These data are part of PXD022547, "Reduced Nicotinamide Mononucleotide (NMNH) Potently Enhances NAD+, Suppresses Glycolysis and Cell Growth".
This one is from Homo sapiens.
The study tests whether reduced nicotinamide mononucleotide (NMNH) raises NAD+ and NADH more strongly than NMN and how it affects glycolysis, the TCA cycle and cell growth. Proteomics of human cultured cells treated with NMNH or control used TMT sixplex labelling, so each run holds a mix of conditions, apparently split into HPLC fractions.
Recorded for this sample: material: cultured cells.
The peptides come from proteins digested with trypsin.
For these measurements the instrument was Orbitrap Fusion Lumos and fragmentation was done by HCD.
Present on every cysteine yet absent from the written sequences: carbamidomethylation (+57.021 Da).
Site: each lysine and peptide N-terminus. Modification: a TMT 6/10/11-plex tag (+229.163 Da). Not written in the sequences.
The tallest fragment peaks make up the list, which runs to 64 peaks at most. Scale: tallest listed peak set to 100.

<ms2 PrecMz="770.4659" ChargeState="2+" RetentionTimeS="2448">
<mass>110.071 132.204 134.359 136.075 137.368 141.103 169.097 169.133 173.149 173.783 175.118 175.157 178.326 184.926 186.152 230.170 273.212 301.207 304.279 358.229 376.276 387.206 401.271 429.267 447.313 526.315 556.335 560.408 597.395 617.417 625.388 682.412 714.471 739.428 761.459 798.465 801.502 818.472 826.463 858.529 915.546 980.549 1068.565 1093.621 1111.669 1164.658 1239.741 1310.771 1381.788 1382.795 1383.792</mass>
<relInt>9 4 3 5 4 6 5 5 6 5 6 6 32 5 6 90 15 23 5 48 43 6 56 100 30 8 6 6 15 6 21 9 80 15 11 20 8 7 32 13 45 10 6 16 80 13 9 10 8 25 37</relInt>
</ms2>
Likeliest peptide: AGAPVGGSPGLAK, very strong, 99%
Modified residues: only the fixed ones
Molecular formula: C63[13C]8H120N16[15N]2O19
Monoisotopic mass: 1538.9186 Da
Error: -0.9 ppm
Share of listed intensity explained: 80%
Protein match: Helicase SRCAP (SRCAP, Q6ZRS2)
Taxon: Homo sapiens
Measured neutral mass: 1538.917 Da
Stretches of unproven order: none
Identified fragments: y1 at 376.28 | y2 at 447.31 | y4 at 617.42 | y5 at 714.47 | y6 at 801.50 | y7 at 858.53 | y8 at 915.55 | y10 at 1111.67 | y10++ at 556.34 | y12 at 1239.74 | b1 at 301.21 | b2 at 358.23 | b3 at 429.27 | b4 at 526.32 | b5 at 625.39 | b6 at 682.41 | b7 at 739.43 | b8 at 826.46 | b10 at 980.55 | b11 at 1093.62 | b12 at 1164.66 | a1 at 273.21 | a3 at 401.27 | a5 at 597.40 | a8 at 798.47 | p-H2O++ at 761.46 | internal-AP-CO at 141.10 | internal-AP at 169.10 | whole tag at 230.17